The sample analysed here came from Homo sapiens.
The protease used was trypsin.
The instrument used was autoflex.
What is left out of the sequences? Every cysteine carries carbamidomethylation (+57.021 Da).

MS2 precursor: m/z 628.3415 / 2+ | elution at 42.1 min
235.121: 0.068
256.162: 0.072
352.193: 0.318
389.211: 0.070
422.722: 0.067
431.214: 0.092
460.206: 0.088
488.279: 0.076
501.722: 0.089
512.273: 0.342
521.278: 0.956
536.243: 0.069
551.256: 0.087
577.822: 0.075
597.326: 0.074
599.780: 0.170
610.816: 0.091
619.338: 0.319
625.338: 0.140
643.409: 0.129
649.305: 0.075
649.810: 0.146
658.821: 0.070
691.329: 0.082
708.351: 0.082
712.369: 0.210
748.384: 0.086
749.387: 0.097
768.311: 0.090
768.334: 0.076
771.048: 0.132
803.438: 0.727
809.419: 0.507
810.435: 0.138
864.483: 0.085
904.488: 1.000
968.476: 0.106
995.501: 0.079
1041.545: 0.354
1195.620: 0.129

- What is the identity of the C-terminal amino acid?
  R (arginine).

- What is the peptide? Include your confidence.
  TLHTCLELLR (confidence 99%)

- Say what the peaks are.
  {"b3": 352.193, "y8-H2O^2": 512.273, "y8^2": 521.278, "y9^2": 577.822, "prec-H2O^2": 619.338, "y5": 643.409, "b6-H2O": 708.351, "y6": 803.438, "y7": 904.488, "b8": 968.476, "y8": 1041.545}

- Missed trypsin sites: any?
  None.